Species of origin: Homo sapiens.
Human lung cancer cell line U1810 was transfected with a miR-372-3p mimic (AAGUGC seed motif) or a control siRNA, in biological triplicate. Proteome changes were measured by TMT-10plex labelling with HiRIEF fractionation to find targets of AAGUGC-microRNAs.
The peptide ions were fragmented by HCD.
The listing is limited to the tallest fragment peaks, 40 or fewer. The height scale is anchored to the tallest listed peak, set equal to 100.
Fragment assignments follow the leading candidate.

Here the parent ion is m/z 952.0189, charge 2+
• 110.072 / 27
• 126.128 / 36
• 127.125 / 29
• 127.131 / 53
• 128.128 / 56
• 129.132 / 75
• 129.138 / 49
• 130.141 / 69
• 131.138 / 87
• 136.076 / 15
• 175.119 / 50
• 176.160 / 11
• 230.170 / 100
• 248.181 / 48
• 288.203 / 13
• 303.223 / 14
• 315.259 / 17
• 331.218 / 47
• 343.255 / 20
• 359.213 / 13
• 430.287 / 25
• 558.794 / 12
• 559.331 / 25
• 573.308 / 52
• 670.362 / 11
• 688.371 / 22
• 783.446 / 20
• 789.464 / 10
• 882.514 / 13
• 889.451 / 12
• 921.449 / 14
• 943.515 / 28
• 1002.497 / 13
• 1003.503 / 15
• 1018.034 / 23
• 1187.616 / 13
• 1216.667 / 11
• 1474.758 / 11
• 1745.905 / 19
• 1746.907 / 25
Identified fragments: y_1 (175.12); p-NH3^2+ (943.52)
Best match: TKTVEEAENIAVTSGVVR, possible, 60%; else DLAAEKSRTLELSEALR picked at isotope +1, unlikely, 15%
More than one peptide fits the precursor and some of the fragments.